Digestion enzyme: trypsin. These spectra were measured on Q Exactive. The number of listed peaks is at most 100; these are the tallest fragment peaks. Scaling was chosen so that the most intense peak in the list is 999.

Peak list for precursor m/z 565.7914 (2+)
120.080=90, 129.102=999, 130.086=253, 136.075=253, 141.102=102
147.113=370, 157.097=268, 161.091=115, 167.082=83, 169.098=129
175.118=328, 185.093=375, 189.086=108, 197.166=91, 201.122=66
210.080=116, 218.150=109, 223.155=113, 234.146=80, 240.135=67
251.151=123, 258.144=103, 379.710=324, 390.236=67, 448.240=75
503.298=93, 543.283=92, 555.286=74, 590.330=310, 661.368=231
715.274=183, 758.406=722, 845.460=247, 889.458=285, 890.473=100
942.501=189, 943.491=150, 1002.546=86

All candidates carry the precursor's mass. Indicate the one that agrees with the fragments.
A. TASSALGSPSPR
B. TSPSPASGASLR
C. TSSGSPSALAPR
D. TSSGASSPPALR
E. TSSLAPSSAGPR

B

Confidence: 99%
Assignments: a2 (161.091); y1 (175.118); b2 (189.086); a3 (258.144); y8++ (379.710); y5 (503.298); y6 (590.330); y7 (661.368); y8 (758.406); y9 (845.460); y10 (942.501)